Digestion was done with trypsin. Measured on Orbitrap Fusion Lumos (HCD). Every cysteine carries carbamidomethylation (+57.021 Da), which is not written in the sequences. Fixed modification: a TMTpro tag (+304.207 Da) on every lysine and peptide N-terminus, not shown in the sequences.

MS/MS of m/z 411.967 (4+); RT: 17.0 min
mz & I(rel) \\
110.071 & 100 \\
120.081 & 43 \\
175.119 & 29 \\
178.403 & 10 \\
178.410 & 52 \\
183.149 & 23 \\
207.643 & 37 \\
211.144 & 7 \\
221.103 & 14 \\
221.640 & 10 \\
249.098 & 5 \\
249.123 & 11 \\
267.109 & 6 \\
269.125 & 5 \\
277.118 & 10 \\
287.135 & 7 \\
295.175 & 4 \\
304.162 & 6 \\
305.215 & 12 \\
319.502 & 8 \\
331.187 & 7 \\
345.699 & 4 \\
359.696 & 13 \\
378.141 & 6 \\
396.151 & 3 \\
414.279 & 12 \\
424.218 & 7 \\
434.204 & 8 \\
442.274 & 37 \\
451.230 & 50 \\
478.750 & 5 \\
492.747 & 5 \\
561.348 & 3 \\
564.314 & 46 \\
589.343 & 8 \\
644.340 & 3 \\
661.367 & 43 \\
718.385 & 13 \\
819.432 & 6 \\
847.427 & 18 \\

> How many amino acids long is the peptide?
10 residues in total.

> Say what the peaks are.
175.119 y1 +R, 304.162 y2 +E, 451.230 y3 +F, 564.314 y4 +L, 661.367 y5 +P, 331.187 y5^2+, 442.274 b1 +H, 221.640 b1^2+, 589.343 b2 +F, 295.175 b2^2+, 718.385 b3 +E, 359.696 b3^2+, 847.427 b4 +E, 424.218 b4^2+, 492.747 b5^2+ +H, 287.135 y2-17, 434.204 y3-17, 644.340 y5-17, 414.279 a1, 561.348 a2, 819.432 a4, 183.149 internal PL-28, 211.144 internal PL, 249.098 internal EH-18, 249.123 internal FE-28, 267.109 internal EH, 277.118 internal FE, 378.141 internal EEH-18, 396.151 internal EEH, 110.071 H immonium, 120.081 F immonium, 305.215 intact tag

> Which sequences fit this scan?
{"HFEEHPLFER": "secure"}

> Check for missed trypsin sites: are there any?
Count: 0.

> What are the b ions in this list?
b1, b2, b3, b4 and b5.